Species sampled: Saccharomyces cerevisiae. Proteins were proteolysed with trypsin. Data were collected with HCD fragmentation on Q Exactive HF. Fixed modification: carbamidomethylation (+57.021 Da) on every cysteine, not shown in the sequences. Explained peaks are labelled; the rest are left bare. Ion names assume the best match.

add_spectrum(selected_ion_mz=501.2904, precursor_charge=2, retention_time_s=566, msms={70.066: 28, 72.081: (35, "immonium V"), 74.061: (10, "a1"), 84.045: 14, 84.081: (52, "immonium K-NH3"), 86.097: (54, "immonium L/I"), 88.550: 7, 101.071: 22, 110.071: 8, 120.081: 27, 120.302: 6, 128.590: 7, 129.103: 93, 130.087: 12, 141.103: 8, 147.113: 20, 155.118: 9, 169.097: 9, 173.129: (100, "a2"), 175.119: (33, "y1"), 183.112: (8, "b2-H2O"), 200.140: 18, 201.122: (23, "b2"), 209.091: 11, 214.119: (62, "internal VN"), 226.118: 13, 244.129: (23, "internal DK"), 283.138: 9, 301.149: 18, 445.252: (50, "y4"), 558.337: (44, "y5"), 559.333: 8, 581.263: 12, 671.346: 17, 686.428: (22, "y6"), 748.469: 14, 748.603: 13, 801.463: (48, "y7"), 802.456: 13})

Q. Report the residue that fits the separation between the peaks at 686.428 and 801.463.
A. The gap equals 115.035 and corresponds to aspartate (D), which has a residue mass of 115.027.

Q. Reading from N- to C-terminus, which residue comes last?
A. R (arginine).

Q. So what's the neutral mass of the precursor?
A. Computed: 1000.566 Da. Method: (m/z − 1.00728) × 2.

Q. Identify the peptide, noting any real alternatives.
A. TVDKIGVNR (99%)